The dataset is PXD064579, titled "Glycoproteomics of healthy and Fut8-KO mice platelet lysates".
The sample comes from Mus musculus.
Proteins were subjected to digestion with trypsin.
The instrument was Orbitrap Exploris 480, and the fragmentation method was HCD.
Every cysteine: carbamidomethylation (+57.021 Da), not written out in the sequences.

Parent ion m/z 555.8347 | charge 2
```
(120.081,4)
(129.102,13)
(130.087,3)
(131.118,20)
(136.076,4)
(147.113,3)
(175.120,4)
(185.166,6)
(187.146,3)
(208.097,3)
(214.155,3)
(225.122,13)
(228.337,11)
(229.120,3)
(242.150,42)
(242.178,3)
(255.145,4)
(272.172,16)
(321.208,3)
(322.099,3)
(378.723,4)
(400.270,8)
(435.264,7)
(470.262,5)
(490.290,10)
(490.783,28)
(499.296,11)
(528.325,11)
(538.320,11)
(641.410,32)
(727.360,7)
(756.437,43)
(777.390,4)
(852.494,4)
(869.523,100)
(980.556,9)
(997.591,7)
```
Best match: LQLDKQPLR
Match confidence: 0.80
Alternative assignments: LQLDKQLPR (confidence 0.15)
Neutral mass: 1109.655 Da
Annotated peaks under the best match:
- y1, 175.120
- y5, 641.410
- y5(2+), 321.208
- y6, 756.437
- y6(2+), 378.723
- y7, 869.523
- y7(2+), 435.264
- y8(2+), 499.296
- b2, 242.150
- b4, 470.262
- y7-17, 852.494
- y8-17, 980.556
- y8-18(2+), 490.290
- y8-17(2+), 490.783
- b2-17, 225.122
- a2, 214.155
- int. LD, 229.120